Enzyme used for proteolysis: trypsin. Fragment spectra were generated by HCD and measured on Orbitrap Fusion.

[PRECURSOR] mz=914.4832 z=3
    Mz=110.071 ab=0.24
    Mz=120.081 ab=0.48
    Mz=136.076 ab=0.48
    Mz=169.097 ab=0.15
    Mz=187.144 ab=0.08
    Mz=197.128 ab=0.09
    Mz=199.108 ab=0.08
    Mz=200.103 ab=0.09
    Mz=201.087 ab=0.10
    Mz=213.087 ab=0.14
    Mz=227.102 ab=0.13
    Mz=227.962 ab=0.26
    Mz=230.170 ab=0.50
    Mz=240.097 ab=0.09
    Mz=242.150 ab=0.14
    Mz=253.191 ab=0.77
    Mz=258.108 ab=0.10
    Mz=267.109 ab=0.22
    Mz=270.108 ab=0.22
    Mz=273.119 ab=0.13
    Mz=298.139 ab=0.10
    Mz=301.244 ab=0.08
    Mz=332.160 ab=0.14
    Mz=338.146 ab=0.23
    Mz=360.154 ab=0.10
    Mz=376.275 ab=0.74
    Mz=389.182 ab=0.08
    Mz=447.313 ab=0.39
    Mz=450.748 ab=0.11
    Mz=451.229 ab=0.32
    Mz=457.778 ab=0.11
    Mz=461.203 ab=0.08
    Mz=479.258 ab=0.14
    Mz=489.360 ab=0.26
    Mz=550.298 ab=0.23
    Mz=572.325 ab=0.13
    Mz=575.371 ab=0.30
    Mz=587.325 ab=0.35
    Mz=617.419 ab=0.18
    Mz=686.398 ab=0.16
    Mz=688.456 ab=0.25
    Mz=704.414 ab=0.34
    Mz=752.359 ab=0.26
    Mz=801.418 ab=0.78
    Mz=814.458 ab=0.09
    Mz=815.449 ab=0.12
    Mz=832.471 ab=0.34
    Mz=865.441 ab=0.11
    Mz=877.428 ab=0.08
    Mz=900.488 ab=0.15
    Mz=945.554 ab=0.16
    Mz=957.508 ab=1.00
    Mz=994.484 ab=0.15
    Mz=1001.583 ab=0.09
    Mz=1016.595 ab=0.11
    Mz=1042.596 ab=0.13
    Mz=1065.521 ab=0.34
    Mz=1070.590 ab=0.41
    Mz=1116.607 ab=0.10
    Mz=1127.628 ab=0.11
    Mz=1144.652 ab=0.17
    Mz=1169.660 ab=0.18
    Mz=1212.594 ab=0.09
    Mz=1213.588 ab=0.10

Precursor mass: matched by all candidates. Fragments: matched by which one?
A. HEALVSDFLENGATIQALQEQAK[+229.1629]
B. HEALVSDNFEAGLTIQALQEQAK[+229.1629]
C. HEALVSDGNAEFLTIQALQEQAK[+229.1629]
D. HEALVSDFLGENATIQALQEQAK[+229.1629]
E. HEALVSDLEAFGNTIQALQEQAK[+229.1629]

E = HEALVSDLEAFGNTIQALQEQAK[+229.1629]. Ion types: b and y; matched: 13 for A, 13 for B, 13 for C, 13 for D and 17 for E.

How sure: 99%
Peak annotations: 376.275 y1, 230.170 intact tag, 120.081 immonium F, 447.313 y2, 832.471 y5, 1065.521 b10, 704.414 y4, 451.229 b4, 575.371 y3, 752.359 b7, 110.071 immonium H, 338.146 b3, 550.298 b5, 267.109 b2, 1144.652 y8, 686.398 y4-H2O, 945.554 y6, 994.484 b9, 273.119 internal-GNT, 815.449 y5-NH3, 865.441 b8, 1016.595 y7, 1127.628 y8-NH3, 1213.588 b11 isotope, 1212.594 b11, 814.458 y5-H2O